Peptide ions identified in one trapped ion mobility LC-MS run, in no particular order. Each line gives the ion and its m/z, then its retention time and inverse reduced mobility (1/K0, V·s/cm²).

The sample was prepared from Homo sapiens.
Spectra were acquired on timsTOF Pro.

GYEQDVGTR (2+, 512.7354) RT 21.8 min; 1/K0 = 0.837
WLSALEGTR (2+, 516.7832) RT 49.8 min; 1/K0 = 0.848
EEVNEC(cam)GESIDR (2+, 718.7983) RT 27.4 min; 1/K0 = 0.960
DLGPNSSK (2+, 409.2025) RT 10.7 min; 1/K0 = 0.761
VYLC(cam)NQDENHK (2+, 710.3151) RT 17.8 min; 1/K0 = 0.967
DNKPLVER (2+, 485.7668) RT 15.8 min; 1/K0 = 0.822
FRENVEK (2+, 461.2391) RT 9.1 min; 1/K0 = 0.816
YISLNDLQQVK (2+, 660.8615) RT 59.0 min; 1/K0 = 0.978
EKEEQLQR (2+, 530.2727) RT 1.2 min; 1/K0 = 0.831
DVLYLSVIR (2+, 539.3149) RT 74.1 min; 1/K0 = 0.886
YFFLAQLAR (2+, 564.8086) RT 77.4 min; 1/K0 = 0.895
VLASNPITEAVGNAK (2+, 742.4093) RT 55.4 min; 1/K0 = 1.037
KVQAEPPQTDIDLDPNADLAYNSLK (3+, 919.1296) RT 67.2 min; 1/K0 = 1.019
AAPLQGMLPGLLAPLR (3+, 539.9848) RT 97.1 min; 1/K0 = 0.880
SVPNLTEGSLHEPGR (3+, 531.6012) RT 29.1 min; 1/K0 = 0.818
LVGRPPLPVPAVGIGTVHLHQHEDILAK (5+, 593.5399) RT 63.9 min; 1/K0 = 0.916
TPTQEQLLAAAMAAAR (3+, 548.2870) RT 76.3 min; 1/K0 = 0.850
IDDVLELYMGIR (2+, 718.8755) RT 90.1 min; 1/K0 = 0.990
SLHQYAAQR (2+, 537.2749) RT 11.9 min; 1/K0 = 0.868
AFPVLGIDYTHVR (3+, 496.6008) RT 67.0 min; 1/K0 = 0.840
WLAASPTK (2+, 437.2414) RT 31.4 min; 1/K0 = 0.787